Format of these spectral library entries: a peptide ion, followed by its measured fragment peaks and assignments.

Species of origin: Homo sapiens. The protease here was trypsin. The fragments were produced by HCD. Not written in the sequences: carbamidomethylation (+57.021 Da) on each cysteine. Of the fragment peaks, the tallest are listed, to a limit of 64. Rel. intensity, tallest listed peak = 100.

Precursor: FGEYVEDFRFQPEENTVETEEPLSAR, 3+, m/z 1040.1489
120.08 24 imm(F)
129.10 12
136.08 16 imm(Y)
175.12 16 y1
177.10 6 a2
205.10 30 b2
227.10 20 int PE
247.11 6
333.19 10 y3
334.14 46 b3
350.14 14 int GEY
356.15 22 int PEE
379.27 7
388.19 10
469.21 12 a4
470.19 11 int PEEN
497.20 17 b4
526.30 10 y5-NH3
543.32 59 y5
550.27 9
551.25 7
553.23 13
568.28 9
579.30 8 int FRFQ
623.82 10
672.37 34 y6
730.02 7
777.39 8
801.41 24 y7
823.37 9
842.39 10 y15-NH3++
853.74 7
902.46 36 y8
1013.49 12 y9-H2O
1028.21 6
1031.50 100 y9
1083.50 8
1130.57 30 y10
1140.05 47 y19++
1143.51 9 b9
1197.57 11 y20++
1198.90 6
1231.62 20 y11
1253.58 12 y21-NH3++
1262.09 34 y21++
1290.59 9 b10
1292.56 8
1303.11 12 y22-NH3++
1311.62 34 y22++
1345.67 16 y12
1384.65 9 y23-NH3++
1390.64 22 a11
1393.14 22 y23++
1393.66 11
1418.63 44 b11
1431.67 8
1432.67 12
1474.71 13 y13
1486.18 6 y25++
1626.50 6
1700.46 8
1700.82 10 y15
1704.67 6
1798.22 8
Estimated confidence: secure

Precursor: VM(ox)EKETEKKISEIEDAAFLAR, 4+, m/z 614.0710
120.08 16 imm(F)
129.10 20
147.11 4
158.09 6 y1-NH3
159.08 7 int DA-CO
166.09 27
175.12 26 y1
183.11 7 b2-CH4SO
187.07 7 int DA
191.12 9 int AF-CO
215.14 7
217.08 9 int SE
219.11 5 int AF
227.07 4
229.13 12 y2-NH3
230.08 4
233.16 9
240.13 12
244.17 6
246.16 27 y2
247.11 14 b2
252.10 4
253.66 7 y4++
258.11 4 int DAA
272.12 5
284.12 5
312.15 6 b3-CH4SO
332.20 5 int AFL
342.21 8 y3-NH3
358.16 5 int IED
359.24 69 y3
376.15 7 b3
387.15 4 int EDAA
397.21 5
405.18 5 int M(ox)EK
468.25 8
489.28 5 y4-NH3
505.94 4
506.31 100 y4
511.94 19
512.61 5
526.79 4
574.33 6
577.34 70 y5
602.63 7 b15+++
617.33 4
633.29 6 b5
644.36 5
648.38 31 y6
660.35 4 b11++
675.34 4
692.87 11
707.36 5
715.87 6 b12-H2O++
724.87 15 b12++
731.88 5
763.41 55 y7
781.41 14 b13++
841.50 8
863.38 5 b7
871.44 4
874.44 11 y8-H2O
892.45 19 y8
903.45 15 b15++
Estimated confidence: secure

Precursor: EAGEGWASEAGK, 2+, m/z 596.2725
102.06 68 a1
110.07 13
120.08 17
126.04 8
129.10 35 y1-H2O
130.09 18 y1-NH3
136.08 35
136.56 8
147.11 44 y1
149.43 8
155.08 19
159.08 12 int AS
159.09 7 imm(W)
169.06 8
170.04 11
173.09 41 a2
173.13 9
175.12 45
181.36 7
183.08 64 b2-H2O
185.17 17
187.07 83 int GE
201.09 13 b2
204.13 44 y2
212.10 9
213.09 7
217.42 8
227.07 9
235.14 15
244.09 38 int GEG
265.05 7
272.17 8
275.10 8
275.17 42 y3
288.12 9 int ASE
308.28 9
315.13 8 int AGEG
404.21 17 y4
419.28 8
426.16 11 b5-H2O
488.24 11
491.25 47 y5
562.29 100 y6
578.25 12
624.36 9
651.26 9
669.20 9
748.36 35 y7
805.38 85 y8
979.40 11
991.44 41
992.46 16
Estimated confidence: secure